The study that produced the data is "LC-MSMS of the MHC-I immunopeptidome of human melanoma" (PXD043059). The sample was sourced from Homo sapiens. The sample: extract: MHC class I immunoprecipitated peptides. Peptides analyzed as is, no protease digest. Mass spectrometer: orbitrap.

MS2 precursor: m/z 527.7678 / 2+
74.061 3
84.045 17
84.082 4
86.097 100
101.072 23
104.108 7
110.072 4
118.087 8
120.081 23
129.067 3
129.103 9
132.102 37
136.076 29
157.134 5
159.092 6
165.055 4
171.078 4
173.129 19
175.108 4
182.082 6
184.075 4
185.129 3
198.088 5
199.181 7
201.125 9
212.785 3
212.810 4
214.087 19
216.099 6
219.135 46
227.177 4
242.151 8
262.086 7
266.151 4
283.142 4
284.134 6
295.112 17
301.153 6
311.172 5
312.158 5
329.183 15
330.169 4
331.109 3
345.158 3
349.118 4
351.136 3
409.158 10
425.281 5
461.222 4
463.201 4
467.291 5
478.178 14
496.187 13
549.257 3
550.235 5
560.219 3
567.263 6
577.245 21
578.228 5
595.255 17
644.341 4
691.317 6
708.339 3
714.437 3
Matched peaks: 132.102 y(1) +L, 219.135 y(2) +S, 295.112 b(2) +FM(+15.99), 409.158 b(3) +N, 496.187 b(4) +S, 595.255 b(5) +V, 708.339 b(6) +I, 201.125 y(2)-H2O, 329.183 y(3)-H2O, 330.169 y(3)-NH3, 345.158 b(3)-CH4SO, 478.178 b(4)-H2O, 577.245 b(5)-H2O, 578.228 b(5)-NH3, 644.341 b(6)-CH4SO, 691.317 b(6)-NH3, 567.263 a(5), 198.088 internal QS-H2O, 216.099 internal QS, 242.151 internal IQ, 262.086 internal M(+15.99)N, 283.142 internal NSV-H2O, 301.153 internal NSV, 331.109 internal M(+15.99)NS-H2O, 349.118 internal M(+15.99)NS, 84.045 imm Q-NH3, 86.097 imm L/I, 101.072 imm Q, 120.081 imm F
Peptide: FM(+15.99)NSVIQSL [confident, 99%]
Modifications: oxidation on M2
Formula: C46H75N11O15S
Calculated mass: 1053.5165 Da
Error: +4.3 ppm
Bonds covered: 7 of 8
Organism: Homo sapiens
Stretches of unproven order: F1-M2